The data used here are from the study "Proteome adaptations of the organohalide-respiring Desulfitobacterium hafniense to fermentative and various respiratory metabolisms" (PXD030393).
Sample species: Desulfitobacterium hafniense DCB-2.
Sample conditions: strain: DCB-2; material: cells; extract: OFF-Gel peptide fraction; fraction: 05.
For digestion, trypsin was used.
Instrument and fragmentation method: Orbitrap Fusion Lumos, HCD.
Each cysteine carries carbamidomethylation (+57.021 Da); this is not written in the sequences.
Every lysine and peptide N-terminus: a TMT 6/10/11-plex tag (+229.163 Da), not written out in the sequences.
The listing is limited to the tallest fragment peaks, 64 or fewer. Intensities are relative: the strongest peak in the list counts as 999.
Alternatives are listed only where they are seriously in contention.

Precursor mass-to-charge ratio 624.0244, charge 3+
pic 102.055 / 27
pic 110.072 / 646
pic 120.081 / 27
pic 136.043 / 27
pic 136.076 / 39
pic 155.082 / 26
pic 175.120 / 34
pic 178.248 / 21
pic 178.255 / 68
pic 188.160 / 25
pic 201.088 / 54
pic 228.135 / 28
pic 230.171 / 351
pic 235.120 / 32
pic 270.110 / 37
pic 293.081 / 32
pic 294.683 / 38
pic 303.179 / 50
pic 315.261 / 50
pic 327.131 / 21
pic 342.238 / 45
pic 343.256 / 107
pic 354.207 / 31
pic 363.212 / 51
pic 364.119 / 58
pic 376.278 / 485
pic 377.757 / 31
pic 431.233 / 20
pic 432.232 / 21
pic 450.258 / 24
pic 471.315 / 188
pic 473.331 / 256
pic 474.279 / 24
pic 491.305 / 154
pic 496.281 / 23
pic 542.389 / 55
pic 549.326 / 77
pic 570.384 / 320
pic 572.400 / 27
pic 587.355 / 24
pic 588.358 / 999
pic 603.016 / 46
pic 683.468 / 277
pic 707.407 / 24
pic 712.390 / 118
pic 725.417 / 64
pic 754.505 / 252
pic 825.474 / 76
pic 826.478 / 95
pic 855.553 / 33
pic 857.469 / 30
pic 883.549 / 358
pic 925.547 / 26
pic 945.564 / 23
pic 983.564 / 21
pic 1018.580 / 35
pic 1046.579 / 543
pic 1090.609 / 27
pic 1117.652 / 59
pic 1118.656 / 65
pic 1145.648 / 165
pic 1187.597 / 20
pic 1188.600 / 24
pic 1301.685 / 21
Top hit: LQVLAEM[Dioxidation]VHPDK [0.90]
Molecular formula: C77[13C]8H142N18[15N]2O24S
Monoisotopic mass: 1869.0436 Da
Precursor mass error: +4.2 ppm
Matched intensity: 80%
Backbone bonds with an ion: 11 of 11
Neutral mass: 1869.051 Da
Order not fixed by the main ion series: none
Annotation: 102.06: immonium E; 110.07: immonium H; 201.09: int(AE); 228.14: int(QV); 230.17: intact tag; 235.12: int(HP); 293.08: int(EM[Dioxidation]); 294.68: y3²⁺; 315.26: a1; 343.26: b1; 354.21: y4-H2O²⁺; 363.21: y4²⁺; 364.12: int(AEM[Dioxidation]); 376.28: y1; 471.32: b2; 474.28: y2-NH3; 491.31: y2; 542.39: a3; 570.38: b3; 588.36: y3; 683.47: b4; 707.41: y4-H2O; 725.42: y4; 754.51: b5; 855.55: a6; 883.55: b6; 1018.58: a7; 1046.58: b7; 1117.65: a8; 1118.66: a8 isotope; 1145.65: b8; 1187.60: y8; 1188.60: y8 isotope